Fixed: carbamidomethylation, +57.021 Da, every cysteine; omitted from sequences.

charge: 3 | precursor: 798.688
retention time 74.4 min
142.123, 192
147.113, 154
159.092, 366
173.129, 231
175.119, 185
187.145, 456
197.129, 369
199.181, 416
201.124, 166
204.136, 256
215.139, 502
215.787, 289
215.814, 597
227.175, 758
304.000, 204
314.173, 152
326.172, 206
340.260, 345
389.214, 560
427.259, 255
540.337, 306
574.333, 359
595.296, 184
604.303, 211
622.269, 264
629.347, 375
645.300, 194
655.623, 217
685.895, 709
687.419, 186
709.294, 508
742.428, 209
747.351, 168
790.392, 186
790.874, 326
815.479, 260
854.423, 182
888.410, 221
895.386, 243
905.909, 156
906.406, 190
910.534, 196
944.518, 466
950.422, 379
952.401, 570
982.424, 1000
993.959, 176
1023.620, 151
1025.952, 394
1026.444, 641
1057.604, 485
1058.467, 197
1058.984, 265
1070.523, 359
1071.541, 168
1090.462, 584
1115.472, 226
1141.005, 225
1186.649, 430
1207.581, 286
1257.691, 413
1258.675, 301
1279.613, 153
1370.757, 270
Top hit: unassigned
Measured neutral mass: 2393.042 Da

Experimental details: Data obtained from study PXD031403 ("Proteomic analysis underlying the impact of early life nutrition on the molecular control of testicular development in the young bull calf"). The sample is from Bos taurus. The sample: material: testes parenchyma. The enzyme used for digestion was trypsin. How were the spectra acquired? On Q Exactive, using HCD.